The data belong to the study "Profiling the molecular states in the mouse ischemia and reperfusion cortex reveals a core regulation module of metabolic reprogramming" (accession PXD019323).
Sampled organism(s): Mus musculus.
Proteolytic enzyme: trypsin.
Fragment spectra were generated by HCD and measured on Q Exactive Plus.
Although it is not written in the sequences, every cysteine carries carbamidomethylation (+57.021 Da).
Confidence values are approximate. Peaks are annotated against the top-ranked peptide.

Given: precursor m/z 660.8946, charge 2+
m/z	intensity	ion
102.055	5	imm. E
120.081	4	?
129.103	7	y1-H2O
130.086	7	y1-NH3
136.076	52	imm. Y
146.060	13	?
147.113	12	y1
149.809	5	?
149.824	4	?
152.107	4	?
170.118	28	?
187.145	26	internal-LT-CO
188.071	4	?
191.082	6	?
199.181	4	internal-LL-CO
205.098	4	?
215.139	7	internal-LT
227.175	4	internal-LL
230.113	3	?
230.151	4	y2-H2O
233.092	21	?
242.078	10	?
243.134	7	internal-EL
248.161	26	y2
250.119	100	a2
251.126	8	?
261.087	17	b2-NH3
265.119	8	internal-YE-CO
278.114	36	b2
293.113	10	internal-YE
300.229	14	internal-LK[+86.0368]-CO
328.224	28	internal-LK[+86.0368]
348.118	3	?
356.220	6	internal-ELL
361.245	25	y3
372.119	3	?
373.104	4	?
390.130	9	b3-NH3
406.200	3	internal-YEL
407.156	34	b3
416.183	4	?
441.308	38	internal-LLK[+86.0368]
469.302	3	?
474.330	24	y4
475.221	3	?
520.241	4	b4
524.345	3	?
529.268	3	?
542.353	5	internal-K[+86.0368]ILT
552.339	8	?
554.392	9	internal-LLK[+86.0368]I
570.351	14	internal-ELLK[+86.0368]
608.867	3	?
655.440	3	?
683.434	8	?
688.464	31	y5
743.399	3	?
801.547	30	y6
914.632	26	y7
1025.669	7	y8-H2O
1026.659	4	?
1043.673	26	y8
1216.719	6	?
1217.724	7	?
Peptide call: NYELLK[+86.0368]ILTK (prob. 0.90)
Molecular formula: C62H105N13O18
Calculated mass: 1319.7701 Da
Matched intensity: 78%
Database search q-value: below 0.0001
Protein: V-type proton ATPase subunit H (Atp6v1h, Q8BVE3)
Position in protein: 387-396
Organism: Mus musculus
Order taken from the database: N1-Y2